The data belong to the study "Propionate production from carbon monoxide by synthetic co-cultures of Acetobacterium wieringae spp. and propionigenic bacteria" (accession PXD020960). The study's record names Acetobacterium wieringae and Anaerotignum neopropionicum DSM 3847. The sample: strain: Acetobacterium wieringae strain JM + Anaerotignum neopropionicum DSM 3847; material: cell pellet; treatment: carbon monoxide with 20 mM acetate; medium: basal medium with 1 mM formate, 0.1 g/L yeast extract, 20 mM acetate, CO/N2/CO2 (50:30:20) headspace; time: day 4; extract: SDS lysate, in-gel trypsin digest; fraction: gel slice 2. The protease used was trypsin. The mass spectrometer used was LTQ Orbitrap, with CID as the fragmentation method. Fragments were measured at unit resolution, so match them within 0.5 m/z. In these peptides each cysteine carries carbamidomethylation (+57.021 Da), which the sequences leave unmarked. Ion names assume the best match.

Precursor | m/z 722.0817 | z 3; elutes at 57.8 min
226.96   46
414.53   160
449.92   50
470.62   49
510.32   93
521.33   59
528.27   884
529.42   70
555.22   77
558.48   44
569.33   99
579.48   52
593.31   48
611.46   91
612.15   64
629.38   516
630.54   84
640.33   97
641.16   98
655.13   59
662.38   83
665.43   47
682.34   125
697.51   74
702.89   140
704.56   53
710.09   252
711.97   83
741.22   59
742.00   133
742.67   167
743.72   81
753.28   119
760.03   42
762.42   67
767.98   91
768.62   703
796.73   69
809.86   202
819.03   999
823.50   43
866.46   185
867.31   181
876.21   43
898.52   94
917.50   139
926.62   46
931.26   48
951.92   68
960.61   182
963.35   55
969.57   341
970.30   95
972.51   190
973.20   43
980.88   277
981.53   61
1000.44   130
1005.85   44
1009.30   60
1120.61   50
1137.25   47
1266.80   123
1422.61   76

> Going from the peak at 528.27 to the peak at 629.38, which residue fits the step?
The match is threonine (T): gap 101.11, residue mass 101.05.

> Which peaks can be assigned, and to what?
b2 (226.96) | y9++ (449.92) | y5-H2O (510.32) | y5 (528.27) | y5 isotope (529.42) | b12++ (569.33) | b6-H2O (593.31) | b6 or y6-H2O (611.46) | y6 (629.38) | y6 isotope (630.54) | b14++ (662.38) | b7 (682.34) | y14-H2O++ (697.51) | b15-H2O++ (702.89) | b15++ (711.97) | y15++ (742.00) | b8 (753.28) | b16++ (768.62) | b17-H2O++ (809.86) | b17++ (819.03) | y8-H2O (823.50) | b9 (866.46) | b18++ (876.21) | y9 (898.52) | y19-NH3++ or y19-H2O++ (917.50) | y20-H2O++ (960.61) | y20++ (969.57) | b20++ (980.88) | b21-H2O++ (1000.44) | b13 (1266.80) | b15 (1422.61)

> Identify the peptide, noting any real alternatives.
1. LLSPEAAAISALEGVLTNPLGK (prob. 99%)

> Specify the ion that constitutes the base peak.
The ion at m/z 819.03 is b17++, corresponding to the first 17 residues (LLSPEAAAISALEGVLT), charge 2+.

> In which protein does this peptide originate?
Aconitate hydratase (LNN31_01775, A0ABY6HFN5, Acetobacterium wieringae), residues 394 to 415 (shared; other genes: 2).

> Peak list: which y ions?
y5, y6, y9, y15 and y20.